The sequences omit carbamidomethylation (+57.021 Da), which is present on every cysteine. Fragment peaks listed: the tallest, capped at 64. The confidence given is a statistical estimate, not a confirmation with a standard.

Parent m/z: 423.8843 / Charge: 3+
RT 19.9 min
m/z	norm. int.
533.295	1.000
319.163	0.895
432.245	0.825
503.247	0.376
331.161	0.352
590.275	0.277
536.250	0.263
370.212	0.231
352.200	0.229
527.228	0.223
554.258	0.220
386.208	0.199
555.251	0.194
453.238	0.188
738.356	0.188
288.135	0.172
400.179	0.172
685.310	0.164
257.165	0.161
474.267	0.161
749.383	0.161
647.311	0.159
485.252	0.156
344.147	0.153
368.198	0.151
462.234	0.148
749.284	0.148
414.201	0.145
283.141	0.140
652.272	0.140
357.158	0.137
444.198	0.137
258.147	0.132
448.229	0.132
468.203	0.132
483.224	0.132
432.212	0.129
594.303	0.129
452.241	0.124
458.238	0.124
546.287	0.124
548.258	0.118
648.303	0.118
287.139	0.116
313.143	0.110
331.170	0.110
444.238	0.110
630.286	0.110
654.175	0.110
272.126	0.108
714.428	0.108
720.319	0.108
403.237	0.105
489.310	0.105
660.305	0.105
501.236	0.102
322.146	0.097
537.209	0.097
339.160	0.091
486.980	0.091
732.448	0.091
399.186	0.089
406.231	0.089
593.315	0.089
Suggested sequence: SDKTASFTLDGK
Match probability: 99%
Bond coverage: 7 of 11; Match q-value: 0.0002; Taxon: Brucella abortus; Order not fixed by the main ion series: S1-K3, D10-K12
What each peak is: 258.147 -> y5-H2O++, 319.163 -> y3, 331.161 -> b3, 414.201 -> b4-H2O, 432.212 -> b4, 432.245 -> y4, 503.247 -> b5, 533.295 -> y5, 590.275 -> b6, 720.319 -> b7-NH3, 749.383 -> y7-H2O

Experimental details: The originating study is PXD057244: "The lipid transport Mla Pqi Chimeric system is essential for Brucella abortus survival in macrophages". In terms of species, the sample is from Brucella abortus. Sample conditions: material: cell lysate; extract: Strep-tag affinity pull-down of MpcA (MagStrep XT beads). The proteins had been digested by trypsin. Tandem mass spectra were obtained on timsTOF Pro.